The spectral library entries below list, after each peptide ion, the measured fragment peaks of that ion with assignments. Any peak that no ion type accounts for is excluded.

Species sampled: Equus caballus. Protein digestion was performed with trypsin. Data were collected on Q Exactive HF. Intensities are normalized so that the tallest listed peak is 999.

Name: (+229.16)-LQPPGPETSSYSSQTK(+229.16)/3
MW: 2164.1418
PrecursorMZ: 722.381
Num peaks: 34
136.08 381 immonium Y
199.11 40 internal-PE-CO
223.11 86 internal-SY-CO
227.10 116 internal-PE
230.17 484 whole tag
251.10 57 internal-SY
252.13 43 internal-PPG
294.19 38 y3-H2O^2
310.14 83 internal-PET-H2O
315.26 111 a1
328.15 72 internal-PET
343.25 285 b1
376.28 351 y1
381.18 46 internal-PGPE
443.32 57 a2
471.31 999 b2
477.32 473 y2
478.23 140 internal-PPGPE
568.37 110 b3
579.28 47 internal-PPGPET
588.35 75 y3-NH3
605.38 161 y3
692.41 279 y4
705.42 56 b5-NH3
761.43 51 y5-H2O
762.42 36 y5-NH3
779.45 351 y5
942.50 100 y6
948.53 135 b7
1029.54 70 y7
1049.58 43 b8
1116.57 41 y8
1205.63 87 b10-H2O
1223.65 43 b10
Reliability: 99%

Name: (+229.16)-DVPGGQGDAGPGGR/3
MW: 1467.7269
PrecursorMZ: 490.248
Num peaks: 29
112.09 63 immonium R-NH3
155.08 71 internal-PG
158.09 71 y1-NH3
173.06 39 internal-GD
175.12 166 y1
186.09 57 internal-GQ
193.61 101 y4^2
212.10 68 internal-PGG
230.17 407 whole tag
232.14 33 y2
272.13 44 y3-NH3
289.16 80 y3
301.11 32 internal-QGD
345.20 511 b1
369.19 108 y4-NH3
386.21 265 y4
416.27 209 a2
426.21 51 y5-NH3
443.24 432 y5
444.27 999 b2
514.27 530 y6
541.32 39 b3
570.34 54 a4
598.34 350 b4
627.36 58 a5
629.30 109 y7
655.36 274 b5
668.31 35 y8-H2O
686.32 248 y8
Reliability: 99%

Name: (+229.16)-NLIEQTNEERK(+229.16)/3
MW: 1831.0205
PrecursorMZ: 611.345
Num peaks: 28
112.09 47 immonium R-NH3
230.17 999 whole tag
266.69 154 y2^2
316.22 75 a1
331.21 263 y3^2
344.21 338 b1
376.28 377 y1
429.30 164 a2
457.30 522 b2
515.35 108 y2-NH3
567.31 130 y7^2
570.38 405 b3
605.34 60 prec-H2O^3
605.67 129 prec-NH3^3
631.83 122 y8^2
644.39 113 y3-NH3
671.43 44 a4
688.37 127 y9^2
699.42 339 b4
744.92 117 y10^2
773.44 55 y4-NH3
827.48 129 b5
887.48 71 y5-NH3
988.53 70 y6-NH3
1005.55 58 y6
1116.58 48 y7-NH3
1245.62 51 y8-NH3
1262.66 91 y8
Reliability: 99%

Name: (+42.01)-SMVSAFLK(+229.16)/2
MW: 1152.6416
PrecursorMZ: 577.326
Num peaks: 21
120.08 146 immonium F
169.10 124 internal-VS-H2O
187.11 44 internal-VS
230.17 440 whole tag
233.10 29 a2
243.08 536 b2-H2O
261.09 310 b2
300.14 110 internal-MVS-H2O
306.14 31 internal-SAF
318.15 33 internal-MVS
332.16 59 a3
360.16 160 b3
376.28 999 y1
429.18 188 b4-H2O
447.19 38 b4
489.36 380 y2
500.22 50 b5-H2O
636.43 342 y3
707.46 158 y4
794.50 291 y5
893.57 26 y6
Reliability: 99%